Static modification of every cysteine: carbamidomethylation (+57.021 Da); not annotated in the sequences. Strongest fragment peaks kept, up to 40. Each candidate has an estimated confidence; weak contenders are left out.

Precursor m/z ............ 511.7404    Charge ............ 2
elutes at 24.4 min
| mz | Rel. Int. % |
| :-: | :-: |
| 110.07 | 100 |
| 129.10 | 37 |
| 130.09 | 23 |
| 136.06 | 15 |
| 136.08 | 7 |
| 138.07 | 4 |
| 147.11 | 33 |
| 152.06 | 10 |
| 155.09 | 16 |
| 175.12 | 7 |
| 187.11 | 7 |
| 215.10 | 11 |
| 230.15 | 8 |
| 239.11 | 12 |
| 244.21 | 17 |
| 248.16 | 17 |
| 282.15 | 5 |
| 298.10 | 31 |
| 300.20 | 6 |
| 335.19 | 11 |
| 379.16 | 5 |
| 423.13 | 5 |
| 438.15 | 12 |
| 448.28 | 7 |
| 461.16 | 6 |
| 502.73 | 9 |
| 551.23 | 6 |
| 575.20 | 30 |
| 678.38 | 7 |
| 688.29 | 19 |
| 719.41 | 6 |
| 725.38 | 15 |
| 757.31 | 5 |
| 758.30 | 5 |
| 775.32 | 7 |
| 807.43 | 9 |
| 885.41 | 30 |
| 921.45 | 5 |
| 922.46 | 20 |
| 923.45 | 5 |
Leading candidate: HCYNLSTK - 0.99
Mods: only the fixed ones | Mass error: +1.1 ppm | Bonds covered: 7 of 7 | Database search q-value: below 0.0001
Fragment matches: 110.07 imm. H, 129.10 y1-H2O, 147.11 y1, 298.10 b2, 885.41 y7, 575.20 b4, 130.09 y1-NH3, 688.29 b5, 248.16 y2, 725.38 y6, 438.15 CYN internal, 335.19 y3, 502.73 prec-H2O 2+, 230.15 y2-H2O, 775.32 b6, 448.28 y4, 136.08 imm. Y, 551.23 CYNL internal, 461.16 b3, 379.16 b6-H2O 2+, 757.31 b6-H2O

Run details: The sample was sourced from Entamoeba histolytica HM-1:IMSS. Recorded for this sample: strain: HM-1:IMSS; material: trophozoites; genotype: empty vector (pEhEx-HA mock); treatment: DSP crosslinking; medium: BIS medium; extract: anti-HA co-immunoprecipitation eluate. The protein sample was treated with trypsin for digestion. Instrument: Orbitrap Fusion Lumos.